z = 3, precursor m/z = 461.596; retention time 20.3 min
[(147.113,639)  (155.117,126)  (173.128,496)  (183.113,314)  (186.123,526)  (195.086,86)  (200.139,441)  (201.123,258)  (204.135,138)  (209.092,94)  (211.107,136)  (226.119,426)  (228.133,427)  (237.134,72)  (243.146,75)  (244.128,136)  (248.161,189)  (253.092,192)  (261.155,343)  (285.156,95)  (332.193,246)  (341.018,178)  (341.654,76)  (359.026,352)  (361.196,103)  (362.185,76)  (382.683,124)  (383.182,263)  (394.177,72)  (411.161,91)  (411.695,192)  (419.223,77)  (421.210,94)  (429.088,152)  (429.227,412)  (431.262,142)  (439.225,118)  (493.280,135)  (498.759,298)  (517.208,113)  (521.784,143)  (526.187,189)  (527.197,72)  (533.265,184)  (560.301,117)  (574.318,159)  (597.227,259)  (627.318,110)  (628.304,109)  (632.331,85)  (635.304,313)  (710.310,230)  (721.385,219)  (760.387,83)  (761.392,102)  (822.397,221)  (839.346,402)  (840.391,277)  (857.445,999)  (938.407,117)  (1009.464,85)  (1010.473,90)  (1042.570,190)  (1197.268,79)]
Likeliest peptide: INIGKPQVNTNGK
Confidence: 0.99
Also possible: none close
Elemental formula: C59H103N19O19
Share of listed intensity explained: 36%
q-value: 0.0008
Peptide ends: one end was not made by the enzyme
Order not fixed by the main ion series: I1-N2, T10-N11
Matched peaks: 147.113 y1 | 186.123 y2-H2O | 200.139 a2 | 204.135 y2 | 211.107 b2-NH3 | 228.133 b2 | 285.156 NIG internal | 419.223 y4 | 429.227 y8(2+) | 439.225 PQVN internal | 493.280 y9(2+) | 521.784 y10(2+) | 533.265 y5 | 632.331 y6 | 760.387 y7 | 857.445 y8 | 1042.570 y10

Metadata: Protease used: trypsin. Fragmented using HCD.